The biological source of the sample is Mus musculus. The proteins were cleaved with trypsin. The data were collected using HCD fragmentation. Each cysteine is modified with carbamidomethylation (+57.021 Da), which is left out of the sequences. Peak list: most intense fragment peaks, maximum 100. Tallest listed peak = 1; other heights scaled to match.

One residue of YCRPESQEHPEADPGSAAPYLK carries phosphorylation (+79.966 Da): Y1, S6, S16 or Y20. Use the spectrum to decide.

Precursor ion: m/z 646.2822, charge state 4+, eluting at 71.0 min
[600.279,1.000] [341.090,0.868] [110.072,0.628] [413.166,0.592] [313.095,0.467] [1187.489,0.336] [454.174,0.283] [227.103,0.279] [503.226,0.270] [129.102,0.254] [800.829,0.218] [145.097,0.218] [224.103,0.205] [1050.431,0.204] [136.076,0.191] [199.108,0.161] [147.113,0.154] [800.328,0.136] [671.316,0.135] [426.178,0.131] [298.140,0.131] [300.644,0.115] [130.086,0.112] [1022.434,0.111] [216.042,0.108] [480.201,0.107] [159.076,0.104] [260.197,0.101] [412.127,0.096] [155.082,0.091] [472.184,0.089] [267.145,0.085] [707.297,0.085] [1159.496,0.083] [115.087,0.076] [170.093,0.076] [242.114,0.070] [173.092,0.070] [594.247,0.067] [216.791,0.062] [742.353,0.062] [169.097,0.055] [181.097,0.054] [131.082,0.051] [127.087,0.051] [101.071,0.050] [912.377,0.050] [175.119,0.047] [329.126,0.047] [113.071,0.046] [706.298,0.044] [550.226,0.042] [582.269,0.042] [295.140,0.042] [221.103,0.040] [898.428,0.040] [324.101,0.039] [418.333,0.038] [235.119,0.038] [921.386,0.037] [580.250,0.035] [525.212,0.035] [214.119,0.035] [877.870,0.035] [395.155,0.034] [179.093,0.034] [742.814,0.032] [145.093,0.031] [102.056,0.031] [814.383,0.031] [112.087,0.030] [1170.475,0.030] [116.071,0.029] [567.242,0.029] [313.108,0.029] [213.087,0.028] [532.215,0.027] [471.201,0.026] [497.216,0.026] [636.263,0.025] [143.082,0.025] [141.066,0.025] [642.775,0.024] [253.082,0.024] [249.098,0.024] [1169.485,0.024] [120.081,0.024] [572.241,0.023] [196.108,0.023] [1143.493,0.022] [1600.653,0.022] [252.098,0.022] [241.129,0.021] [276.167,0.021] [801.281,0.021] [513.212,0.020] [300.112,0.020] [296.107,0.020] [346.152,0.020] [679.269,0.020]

Localized to Y20: YCRPESQEHPEADPGSAAPY[Phospho]LK. It is Y20, and not S16, that fits y3 at 503.226, y4 at 600.279 and y5 at 671.316. ion(s): y3 at 503.226, y4 at 600.279 and b9 at 1187.489 | fits: Y20 | does not fit: S6. The observation of y3 at 503.226, y4 at 600.279 and b9 at 1187.489 is consistent with Y20 and inconsistent with Y1.

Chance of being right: 0.99
Fragment annotation: [(600.279, "y4"), (110.072, "imm(H)"), (413.166, "int PEAD"), (1187.489, "b9"), (454.174, "int PY[Phospho]L"), (503.226, "y3"), (129.102, "y1-H2O"), (800.829, "b13(2+)+i"), (224.103, "int PGS-H2O"), (1050.431, "b8"), (136.076, "imm(Y)"), (147.113, "y1"), (800.328, "b13(2+)"), (671.316, "y5"), (298.140, "int PEA"), (300.644, "y4(2+)"), (130.086, "y1-NH3"), (1022.434, "a8"), (216.042, "imm(Y(ph))"), (480.201, "b3"), (260.197, "y2"), (412.127, "int APY[Phospho]"), (707.297, "b11(2+)"), (1159.496, "a9"), (242.114, "int PGS"), (594.247, "b9(2+)"), (742.353, "y6"), (101.071, "imm(Q)"), (706.298, "b5"), (582.269, "y4-H2O"), (324.101, "b2"), (921.386, "b7"), (525.212, "int APY[Phospho]L"), (742.814, "b12(2+)"), (102.056, "imm(E)"), (112.087, "imm(R-NH3)"), (567.242, "int PEADPG"), (642.775, "b10(2+)"), (1169.485, "b9-H2O"), (296.107, "a2")]